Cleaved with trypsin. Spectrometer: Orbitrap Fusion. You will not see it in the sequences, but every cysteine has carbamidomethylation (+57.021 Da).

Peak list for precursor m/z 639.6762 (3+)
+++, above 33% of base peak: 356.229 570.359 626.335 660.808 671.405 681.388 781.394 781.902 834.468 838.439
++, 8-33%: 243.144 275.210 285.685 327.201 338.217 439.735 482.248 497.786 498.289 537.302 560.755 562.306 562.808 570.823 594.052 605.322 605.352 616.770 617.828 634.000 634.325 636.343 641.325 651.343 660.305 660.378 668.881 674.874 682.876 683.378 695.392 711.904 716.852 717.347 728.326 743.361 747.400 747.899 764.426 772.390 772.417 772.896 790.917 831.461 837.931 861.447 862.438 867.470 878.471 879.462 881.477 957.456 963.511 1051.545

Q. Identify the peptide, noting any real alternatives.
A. NKLPLDWSEYTPTKPK
Reliability: 0.99

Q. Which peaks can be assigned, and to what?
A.
243.144  b2
285.685  y5++
327.201  y6-H2O++
338.217  b3-H2O
356.229  b3
570.359  y5
634.000  precursor-NH3+++
671.405  y6
681.388  b6
728.326  PLDWSE internal
772.390  y13-H2O++
772.896  y13-H2O++ iso1
781.394  y13++
781.902  y13++ iso1
834.468  y7
837.931  y14++
838.439  y14++ iso1
867.470  b7
963.511  y8

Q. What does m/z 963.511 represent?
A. It is y8 at m/z 963.511: the last 8 residues (EYTPTKPK), charge 1+.